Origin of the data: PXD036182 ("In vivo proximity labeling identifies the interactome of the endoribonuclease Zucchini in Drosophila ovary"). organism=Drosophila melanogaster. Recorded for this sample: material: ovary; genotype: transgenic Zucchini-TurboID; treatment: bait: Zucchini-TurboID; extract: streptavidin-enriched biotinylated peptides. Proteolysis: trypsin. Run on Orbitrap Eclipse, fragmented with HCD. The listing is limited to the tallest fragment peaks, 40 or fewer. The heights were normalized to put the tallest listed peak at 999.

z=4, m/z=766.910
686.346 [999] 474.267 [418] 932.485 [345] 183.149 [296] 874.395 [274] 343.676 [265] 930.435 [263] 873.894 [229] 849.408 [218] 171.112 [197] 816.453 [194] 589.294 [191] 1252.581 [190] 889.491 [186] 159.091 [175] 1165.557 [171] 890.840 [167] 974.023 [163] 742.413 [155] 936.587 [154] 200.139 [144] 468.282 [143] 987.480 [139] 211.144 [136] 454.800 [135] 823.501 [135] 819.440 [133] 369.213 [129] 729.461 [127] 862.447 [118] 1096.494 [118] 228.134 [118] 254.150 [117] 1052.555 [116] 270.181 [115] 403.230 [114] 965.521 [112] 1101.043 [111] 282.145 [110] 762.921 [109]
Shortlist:
1) LGVPISAVKNIIIWGNHSSTQYPDAGQAK	high
Mods: none
Monoisotopic mass: 3063.6142 Da
Explained intensity: 69%
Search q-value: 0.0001
Protein match: Malate dehydrogenase (Mdh1, Q8MQS7)
Protein positions: 171-199
Neutral mass: 3063.611 Da
What each peak is:
m/z 159.091: immonium W
m/z 171.112: b(2)
m/z 183.149: internal PI-CO
m/z 200.139: y(2)-H2O
m/z 211.144: internal PI
m/z 228.134: internal NI
m/z 254.150: internal GVP
m/z 270.181: b(3)
m/z 343.676: y(7)²⁺
m/z 369.213: internal PISA
m/z 403.230: y(4)
m/z 468.282: internal PISAV
m/z 474.267: y(5)
m/z 589.294: y(6)
m/z 686.346: y(7)
m/z 849.408: y(8)
m/z 862.447: y(24)³⁺
m/z 873.894: y(16)²⁺
m/z 874.395: y(16)²⁺ isotope
m/z 930.435: y(17)²⁺
m/z 932.485: y(26)³⁺
m/z 1165.557: y(11)
m/z 1252.581: y(12)